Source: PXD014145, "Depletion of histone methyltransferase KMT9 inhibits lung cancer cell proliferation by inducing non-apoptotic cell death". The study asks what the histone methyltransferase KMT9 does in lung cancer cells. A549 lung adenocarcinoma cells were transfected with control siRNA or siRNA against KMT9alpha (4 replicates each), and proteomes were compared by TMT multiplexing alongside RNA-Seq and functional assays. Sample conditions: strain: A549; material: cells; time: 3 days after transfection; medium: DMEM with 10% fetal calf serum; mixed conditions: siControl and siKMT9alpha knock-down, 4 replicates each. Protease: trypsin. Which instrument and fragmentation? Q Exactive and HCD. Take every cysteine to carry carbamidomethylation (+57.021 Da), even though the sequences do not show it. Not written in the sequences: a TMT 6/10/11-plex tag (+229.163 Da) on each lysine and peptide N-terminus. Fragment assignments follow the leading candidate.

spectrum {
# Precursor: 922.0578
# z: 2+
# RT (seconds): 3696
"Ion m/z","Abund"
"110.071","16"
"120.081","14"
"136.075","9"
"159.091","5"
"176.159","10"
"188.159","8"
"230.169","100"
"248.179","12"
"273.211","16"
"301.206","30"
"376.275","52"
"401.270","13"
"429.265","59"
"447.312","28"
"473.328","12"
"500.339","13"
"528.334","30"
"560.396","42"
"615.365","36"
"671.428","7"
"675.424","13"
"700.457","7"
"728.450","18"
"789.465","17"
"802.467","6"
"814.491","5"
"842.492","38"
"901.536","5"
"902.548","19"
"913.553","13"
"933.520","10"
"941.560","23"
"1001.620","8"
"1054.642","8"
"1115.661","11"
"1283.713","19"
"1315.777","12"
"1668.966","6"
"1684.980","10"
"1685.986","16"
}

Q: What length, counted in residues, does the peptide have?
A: Number of residues: 13.

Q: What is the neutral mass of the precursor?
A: Taking the proton mass 1.00728 off the m/z and then multiplying by 2 gives 1842.101 Da.

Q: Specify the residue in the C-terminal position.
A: K = lysine.

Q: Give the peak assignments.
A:
cleaved tag	230.169
a1	273.211
b1	301.206
y1	376.275
a2	401.270
b2	429.265
y2	447.312
a3	500.339
b3	528.334
y3	560.396
b4	615.365
y4	675.424
a5	700.457
b5	728.450
y5	789.465
b6	842.492
y6	902.548
b7	941.560
y7	1001.620
b8	1054.642
y8	1115.661
b10	1283.713
y10	1315.777

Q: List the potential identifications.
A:
1. AQVSLNVLNDLAK (0.99)

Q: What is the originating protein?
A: Utrophin (UTRN, P46939), residues 930 to 942.

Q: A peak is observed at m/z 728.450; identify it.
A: m/z 728.450 = b5; the first 5 residues (AQVSL), charge 1+.

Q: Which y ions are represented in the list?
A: y1, y2, y3, y4, y5, y6, y7, y8 and y10.